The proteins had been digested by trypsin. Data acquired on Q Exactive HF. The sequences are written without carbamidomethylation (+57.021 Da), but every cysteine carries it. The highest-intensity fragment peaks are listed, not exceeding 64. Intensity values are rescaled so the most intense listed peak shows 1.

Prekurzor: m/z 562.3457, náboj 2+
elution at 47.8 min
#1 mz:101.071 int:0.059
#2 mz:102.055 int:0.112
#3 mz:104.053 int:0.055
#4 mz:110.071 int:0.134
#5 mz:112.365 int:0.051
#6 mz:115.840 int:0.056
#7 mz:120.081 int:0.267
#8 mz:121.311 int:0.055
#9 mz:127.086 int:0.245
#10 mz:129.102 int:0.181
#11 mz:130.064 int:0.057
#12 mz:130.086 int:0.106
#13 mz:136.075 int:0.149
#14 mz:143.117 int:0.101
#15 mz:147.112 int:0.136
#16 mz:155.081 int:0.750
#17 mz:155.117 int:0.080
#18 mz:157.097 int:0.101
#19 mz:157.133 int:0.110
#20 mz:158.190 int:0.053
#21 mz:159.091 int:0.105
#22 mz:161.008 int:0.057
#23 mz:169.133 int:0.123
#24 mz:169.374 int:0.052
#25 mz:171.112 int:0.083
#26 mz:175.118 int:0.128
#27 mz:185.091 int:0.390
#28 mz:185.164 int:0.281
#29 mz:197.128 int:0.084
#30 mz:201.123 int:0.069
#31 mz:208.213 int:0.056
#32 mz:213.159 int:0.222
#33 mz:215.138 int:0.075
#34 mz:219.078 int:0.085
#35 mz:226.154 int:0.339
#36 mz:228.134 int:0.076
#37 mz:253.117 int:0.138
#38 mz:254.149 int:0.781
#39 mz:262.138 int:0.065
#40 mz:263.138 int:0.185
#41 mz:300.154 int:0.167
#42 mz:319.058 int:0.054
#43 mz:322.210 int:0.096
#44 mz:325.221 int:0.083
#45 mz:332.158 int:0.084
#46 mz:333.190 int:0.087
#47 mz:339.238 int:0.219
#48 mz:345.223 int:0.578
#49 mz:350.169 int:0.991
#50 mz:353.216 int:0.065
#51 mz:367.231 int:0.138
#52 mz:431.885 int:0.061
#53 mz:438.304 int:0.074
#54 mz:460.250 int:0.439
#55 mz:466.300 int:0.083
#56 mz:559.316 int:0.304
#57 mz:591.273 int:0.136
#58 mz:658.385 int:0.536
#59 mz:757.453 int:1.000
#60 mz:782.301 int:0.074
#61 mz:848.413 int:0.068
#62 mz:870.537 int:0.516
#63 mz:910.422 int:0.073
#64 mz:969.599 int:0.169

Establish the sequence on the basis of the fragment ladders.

The precursor, m/z 562.3457 with charge state 2+, has neutral mass 1122.677 Da.

With water plus a proton (19.018) as the starting point, the y ladder from the C-terminus reads:
y1 175.118: +156.100 = R
y3 345.223: +170.105 = possibly A + V, or G + L/I
y4 460.250: +115.027 = perhaps D
y5 559.316: +99.066 = V
y6 658.385: +99.069 = V
y7 757.453: +99.068 = V
y8 870.537: +113.084 = L/I
y9 969.599: +99.062 = V
Interval from the last y ion to the full peptide (MH+): 154.09 = possibly G + P

Stepping through the b ions from the N-terminus, beginning from a proton (1.007):
b2 155.081: +154.074 = possibly G + P
b3 254.149: +99.068 = V
b4 367.231: +113.082 = L/I
b5 466.300: +99.069 = V

Together the steps give (154.074 Da)VLVVV(115.027 Da)(170.105 Da)R, with each open stretch written as its mass. I and L are not distinguished.

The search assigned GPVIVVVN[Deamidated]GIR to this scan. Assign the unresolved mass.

GP accounts for the 154.074 gap (calc. 154.074).
N[Deamidated] accounts for the 115.027 gap (calc. 115.027).
GI accounts for the 170.105 gap (calc. 170.106).
The whole peptide comes to 1122.676 Da, against 1122.677 measured.

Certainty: very high
Interpreted peaks: y(1)+ 175.118; y(3)+ 345.223; y(4)+ 460.250; y(5)+ 559.316; y(6)+ 658.385; y(7)+ 757.453; y(8)+ 870.537; y(9)+ 969.599; b(2)+ 155.081; b(3)+ 254.149; b(4)+ 367.231; b(5)+ 466.300; a(2)+ 127.086; a(3)+ 226.154; a(4)+ 339.238; a(5)+ 438.304; GI-CO internal 143.117; PV-CO internal 169.133; GI internal 171.112; VI-CO internal 185.164; PV internal 197.128; VI internal 213.159